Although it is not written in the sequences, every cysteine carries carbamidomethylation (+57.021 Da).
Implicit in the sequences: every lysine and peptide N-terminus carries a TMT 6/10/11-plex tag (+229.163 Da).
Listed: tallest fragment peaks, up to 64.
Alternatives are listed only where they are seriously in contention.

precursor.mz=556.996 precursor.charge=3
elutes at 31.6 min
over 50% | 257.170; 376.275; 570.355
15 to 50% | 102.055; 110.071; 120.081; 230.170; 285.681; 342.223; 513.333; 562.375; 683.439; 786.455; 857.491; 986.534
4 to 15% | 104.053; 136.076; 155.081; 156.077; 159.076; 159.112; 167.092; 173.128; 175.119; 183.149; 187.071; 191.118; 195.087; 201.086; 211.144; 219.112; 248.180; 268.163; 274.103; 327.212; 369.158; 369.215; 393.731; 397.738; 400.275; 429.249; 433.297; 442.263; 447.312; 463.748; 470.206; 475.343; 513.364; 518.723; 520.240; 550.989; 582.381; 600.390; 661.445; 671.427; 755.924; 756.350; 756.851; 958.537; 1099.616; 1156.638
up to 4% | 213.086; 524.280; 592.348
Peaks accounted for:
y1 +K	376.275
y2 +H	513.333
y2^2	257.170
y3 +G	570.355
y3^2	285.681
y4 +L	683.439
y4^2	342.223
y6^2 +AE	442.263
b2 +GL	400.275
b3 +I	513.364
b4 +S	600.390
b5 +A	671.427
b6 +D	786.455
b7 +A	857.491
b8 +E	986.534
b9 +L	1099.616
b10 +G	1156.638
y5-H2O^2	397.738
b4-H2O	582.381
a8	958.537
precursor-H2O^3	550.989
int(SA)	159.076
int(GH-CO)	167.092
int(AD)	187.071
int(GH)	195.087
int(AE)	201.086
int(SAD)	274.103
E immonium	102.055
H immonium	110.071
whole tag	230.170
ID: GLISADAELGHK [secure, 99%]
Modified residues: only the fixed ones | Monoisotopic mass: 1667.9612 Da

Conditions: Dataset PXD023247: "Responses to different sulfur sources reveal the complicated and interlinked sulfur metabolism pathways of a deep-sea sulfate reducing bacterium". The sample analysed here came from Oceanidesulfovibrio marinus. Sample details: run type: fraction series; strain: CS1; material: cells. Peptides were produced with trypsin as the protease. The measurements used Q Exactive Plus as the mass spectrometer and HCD for fragmentation.